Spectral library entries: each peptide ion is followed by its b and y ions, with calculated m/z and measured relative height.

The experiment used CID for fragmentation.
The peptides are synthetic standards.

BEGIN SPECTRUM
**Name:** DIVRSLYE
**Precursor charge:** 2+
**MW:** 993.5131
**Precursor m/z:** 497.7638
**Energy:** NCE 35
Ion m/z	Relative intensity	ion
148.060	140	y1+
229.118	280	b2+
311.124	909	y2+
328.187	90	b3+
342.706	20	b6++
383.708	20	y6++
424.208	190	y3+
440.250	10	y7++
484.288	160	b4+
511.240	100	y4+
571.320	30	b5+
667.341	240	y5+
684.404	999	b6+
766.409	799	y6+
847.467	809	b7+
END SPECTRUM

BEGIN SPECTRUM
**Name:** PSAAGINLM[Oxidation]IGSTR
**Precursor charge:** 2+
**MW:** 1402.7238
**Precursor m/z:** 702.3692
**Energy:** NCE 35
Ion m/z	Relative intensity	ion
256.129	70	b3+
276.167	60	y2+
327.166	190	b4+
363.199	170	y3+
384.188	130	b5+
397.215	70	y7++
420.220	390	y4+
454.237	50	y8++
497.272	270	b6+
510.779	40	y9++
533.304	360	y5+
539.290	60	y10++
574.808	200	y11++
610.327	170	y12++
611.315	130	b7+
653.843	150	y13++
680.340	669	y6+
724.399	140	b8+
793.424	300	y7+
871.434	90	b9+
907.467	999	y8+
984.518	160	b10+
1020.551	260	y9+
1041.540	70	b11+
1077.572	589	y10+
1128.572	100	b12+
1148.609	270	y11+
1219.646	120	y12+
1229.620	30	b13+
1306.678	40	y13+
END SPECTRUM

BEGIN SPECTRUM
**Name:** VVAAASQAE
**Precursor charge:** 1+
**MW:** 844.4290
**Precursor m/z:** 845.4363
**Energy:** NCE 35
Ion m/z	Relative intensity	ion
270.181	10	b3+
341.218	20	b4+
347.156	20	y3+
412.255	130	b5+
434.188	40	y4+
499.287	160	b6+
505.225	60	y5+
576.262	110	y6+
627.346	410	b7+
647.299	10	y7+
698.383	999	b8+
END SPECTRUM

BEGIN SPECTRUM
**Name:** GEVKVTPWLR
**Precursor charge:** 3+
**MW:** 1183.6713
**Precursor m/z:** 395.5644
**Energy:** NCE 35
Ion m/z	Relative intensity	ion
175.119	61	y1+
187.071	246	b2+
257.155	15	b5++
286.140	968	b3+
288.203	231	y2+
307.679	430	b6++
336.695	123	y5++
356.205	77	b7++
386.229	446	y6++
414.235	46	b4+
449.245	138	b8++
450.277	184	y7++
474.282	261	y3+
499.811	922	y8++
505.787	46	b9++
513.303	154	b5+
564.332	999	y9++
571.335	523	y4+
614.351	415	b6+
711.404	31	b7+
771.451	15	y6+
END SPECTRUM

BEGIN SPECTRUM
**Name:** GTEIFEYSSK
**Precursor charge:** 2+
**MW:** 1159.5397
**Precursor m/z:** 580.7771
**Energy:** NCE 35
Ion m/z	Relative intensity	ion
234.145	100	y2+
288.119	200	b3+
307.145	20	y5++
321.177	160	y3+
380.679	110	y6++
401.203	230	b4+
437.221	20	y7++
484.240	200	y4+
501.743	210	y8++
548.271	340	b5+
552.266	999	y9++
613.283	260	y5+
677.314	150	b6+
760.351	889	y6+
840.377	100	b7+
873.435	360	y7+
927.409	90	b8+
1002.478	170	y8+
1014.441	450	b9+
END SPECTRUM

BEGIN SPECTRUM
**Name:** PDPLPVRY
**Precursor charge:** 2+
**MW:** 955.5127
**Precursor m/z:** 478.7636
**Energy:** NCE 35
Ion m/z	Relative intensity	ion
182.081	70	y1+
213.087	400	b2+
267.655	20	y4++
310.140	50	b3+
338.182	40	y2+
372.724	749	y6++
388.227	40	b7++
423.224	150	b4+
430.237	70	y7++
534.303	649	y4+
647.388	60	y5+
744.440	999	y6+
775.446	20	b7+
859.467	40	y7+
END SPECTRUM

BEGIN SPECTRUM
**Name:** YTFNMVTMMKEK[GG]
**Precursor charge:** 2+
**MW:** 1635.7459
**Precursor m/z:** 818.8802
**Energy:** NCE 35
Ion m/z	Relative intensity	ion
261.156	90	y1+
265.118	10	b2+
390.198	100	y2+
518.293	360	y3+
526.230	60	b4+
556.269	20	y8++
613.291	50	y9++
624.285	10	b10++
649.334	430	y4+
657.270	130	b5+
686.825	200	y10++
688.806	30	b11++
737.349	60	y11++
756.339	130	b6+
780.374	360	y5+
857.386	40	b7+
881.422	999	y6+
980.490	500	y7+
988.427	70	b8+
1111.531	130	y8+
1119.467	100	b9+
1225.574	120	y9+
1247.562	60	b10+
1372.642	30	y10+
1376.605	210	b11+
END SPECTRUM

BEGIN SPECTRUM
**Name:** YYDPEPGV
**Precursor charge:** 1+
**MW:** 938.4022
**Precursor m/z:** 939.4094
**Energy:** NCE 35
Ion m/z	Relative intensity	ion
272.160	70	y3+
442.161	110	b3+
498.256	310	y5+
613.283	200	y6+
668.256	999	b5+
765.309	40	b6+
822.330	280	b7+
END SPECTRUM

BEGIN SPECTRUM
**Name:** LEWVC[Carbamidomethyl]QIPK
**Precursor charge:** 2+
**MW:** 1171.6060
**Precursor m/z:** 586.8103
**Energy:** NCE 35
Ion m/z	Relative intensity	ion
243.134	230	b2+
244.166	330	y2+
357.250	70	y3+
429.213	180	b3+
465.747	679	y7++
485.308	60	y4+
528.282	150	b4+
530.268	40	y8++
645.339	430	y5+
688.312	40	b5+
744.407	270	y6+
816.371	70	b6+
929.455	500	b7+
930.487	999	y7+
1026.508	20	b8+
1059.529	10	y8+
END SPECTRUM

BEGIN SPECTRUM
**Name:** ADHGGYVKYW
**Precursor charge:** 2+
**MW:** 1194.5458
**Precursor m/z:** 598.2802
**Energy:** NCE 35
Ion m/z	Relative intensity	ion
205.097	150	y1+
324.130	130	b3+
350.656	20	b7++
368.160	509	y2+
381.152	70	b4+
414.704	30	b8++
438.173	60	b5+
496.255	969	y3+
505.248	999	y8++
562.762	80	y9++
601.237	20	b6+
700.305	390	b7+
758.387	40	y5+
815.409	120	y6+
828.400	410	b8+
872.430	260	y7+
991.463	210	b9+
1009.489	20	y8+
END SPECTRUM

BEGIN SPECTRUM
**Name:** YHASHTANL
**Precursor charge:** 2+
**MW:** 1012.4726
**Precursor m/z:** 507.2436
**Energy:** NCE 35
Ion m/z	Relative intensity	ion
246.145	130	y2+
301.130	350	b2+
349.156	20	b6++
372.167	60	b3+
384.675	50	b7++
418.230	40	y4+
425.712	180	y8++
441.696	999	b8++
459.199	20	b4+
555.289	30	y5+
596.258	50	b5+
642.321	70	y6+
697.305	50	b6+
713.358	340	y7+
768.342	180	b7+
END SPECTRUM